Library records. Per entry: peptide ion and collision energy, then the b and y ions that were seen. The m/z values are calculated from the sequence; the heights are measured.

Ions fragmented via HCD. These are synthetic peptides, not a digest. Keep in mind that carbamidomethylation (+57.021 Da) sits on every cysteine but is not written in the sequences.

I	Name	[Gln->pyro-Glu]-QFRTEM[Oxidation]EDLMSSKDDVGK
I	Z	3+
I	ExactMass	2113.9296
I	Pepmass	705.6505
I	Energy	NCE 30
1454.593 | 3 <b12>; 1367.561 | 4 <b11>; 1280.529 | 13 <b10>; 1194.567 | 6 <y11>
1149.488 | 45 <b9>; 1079.540 | 9 <y10>; 1036.404 | 88 <b8>; 966.456 | 53 <y9>
921.377 | 11 <b7>; 906.874 | 28 <b15 2+>; 849.361 | 5 <b14 2+>; 835.416 | 100 <y8>
792.334 | 28 <b6>; 748.384 | 33 <y7>; 661.352 | 19 <y6>; 645.299 | 31 <b5>
597.787 | 8 <y11 2+>; 540.274 | 30 <y10 2+>; 533.257 | 29 <y5>; 518.706 | 25 <b8 2+>
516.257 | 7 <b4>; 483.732 | 25 <y9 2+>; 461.192 | 8 <b7 2+>; 418.211 | 34 <y8 2+>
415.209 | 9 <b3>; 396.671 | 13 <b6 2+>; 374.695 | 9 <y7 2+>; 303.203 | 62 <y3>
204.134 | 44 <y2>; 147.113 | 46 <y1>

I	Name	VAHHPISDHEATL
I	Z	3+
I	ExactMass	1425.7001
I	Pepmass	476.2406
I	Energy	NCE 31
1119.543 | 7 <y10>; 994.485 | 4 <b9>; 982.484 | 34 <y9>; 885.431 | 5 <y8>
857.426 | 25 <b8>; 772.347 | 20 <y7>; 664.323 | 27 <y12 2+>; 648.310 | 20 <b12 2+>
628.805 | 17 <y11 2+>; 597.786 | 70 <b11 2+>; 570.288 | 7 <y5>; 562.268 | 100 <b10 2+>
560.275 | 17 <y10 2+>; 542.283 | 8 <b5>; 497.746 | 77 <b9 2+>; 491.746 | 14 <y9 2+>
445.231 | 65 <b4>; 429.217 | 10 <b8 2+>; 328.187 | 9 <b6 2+>; 308.172 | 68 <b3>
304.187 | 3 <y3>; 271.645 | 4 <b5 2+>; 233.150 | 64 <y2>; 171.113 | 32 <b2>
132.102 | 57 <y1>

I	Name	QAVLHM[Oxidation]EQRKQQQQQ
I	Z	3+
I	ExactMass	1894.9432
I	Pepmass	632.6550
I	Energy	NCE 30
884.450 | 29 <y14 2+>; 875.444 | 16 <b14 2+>; 848.931 | 100 <y13 2+>; 811.415 | 31 <b13 2+>
799.397 | 85 <y12 2+>; 747.386 | 13 <b12 2+>; 742.855 | 84 <y11 2+>; 674.325 | 35 <y10 2+>
536.286 | 33 <y8 2+>; 299.171 | 42 <b3>; 275.135 | 22 <y2>; 200.103 | 49 <b2>
147.076 | 87 <y1>

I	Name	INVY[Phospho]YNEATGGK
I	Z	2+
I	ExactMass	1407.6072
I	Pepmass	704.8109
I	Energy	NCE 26
1295.530 | 11 <y11>; 1181.487 | 70 <y10>; 1082.419 | 100 <y9>; 1047.418 | 3 <b8>
976.381 | 3 <b7>; 847.339 | 2 <b6>; 839.389 | 59 <y8>; 733.296 | 4 <b5>
676.326 | 21 <y7>; 648.269 | 43 <y11 2+>; 591.247 | 84 <y10 2+>; 570.232 | 15 <b4>
562.283 | 8 <y6>; 433.241 | 14 <y5>; 362.203 | 15 <y4>; 327.203 | 21 <b3>
261.156 | 12 <y3>; 228.134 | 87 <b2>; 204.134 | 3 <y2>; 147.113 | 3 <y1>

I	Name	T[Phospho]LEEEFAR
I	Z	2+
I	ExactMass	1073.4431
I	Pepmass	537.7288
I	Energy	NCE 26
893.436 | 52 <y7>; 780.352 | 100 <y6>; 651.310 | 80 <y5>; 522.267 | 21 <y4>
447.222 | 17 <y7 2+>; 424.148 | 2 <b3>; 393.224 | 17 <y3>; 390.680 | 2 <y6 2+>
295.105 | 1 <b2>; 246.156 | 8 <y2>; 175.119 | 7 <y1>

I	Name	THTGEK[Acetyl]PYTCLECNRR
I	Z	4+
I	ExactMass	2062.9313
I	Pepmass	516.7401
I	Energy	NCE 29
696.331 | 12 <b6>; 684.811 | 100 <y10 2+>; 636.285 | 20 <y9 2+>; 554.753 | 31 <y8 2+>
526.226 | 9 <b5>; 504.229 | 9 <y7 2+>; 456.876 | 14 <y10 3+>; 424.214 | 2 <y6 2+>
397.183 | 2 <b4>; 348.669 | 7 <b6 2+>; 340.162 | 5 <b3>; 239.114 | 13 <b2>
175.119 | 2 <y1>

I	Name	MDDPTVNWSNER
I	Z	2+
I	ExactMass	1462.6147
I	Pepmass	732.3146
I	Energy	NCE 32
1332.582 | 8 <y11>; 1217.555 | 9 <y10>; 1102.528 | 52 <y9>; 1005.475 | 28 <y8>
904.427 | 35 <y7>; 805.359 | 100 <y6>; 773.313 | 1 <b7>; 691.316 | 34 <y5>
659.271 | 5 <b6>; 609.281 | 1 <y10 2+>; 560.202 | 5 <b5>; 551.767 | 30 <y9 2+>
505.237 | 30 <y4>; 459.154 | 2 <b4>; 418.204 | 7 <y3>; 362.102 | 25 <b3>
304.162 | 4 <y2>; 247.075 | 15 <b2>; 175.119 | 11 <y1>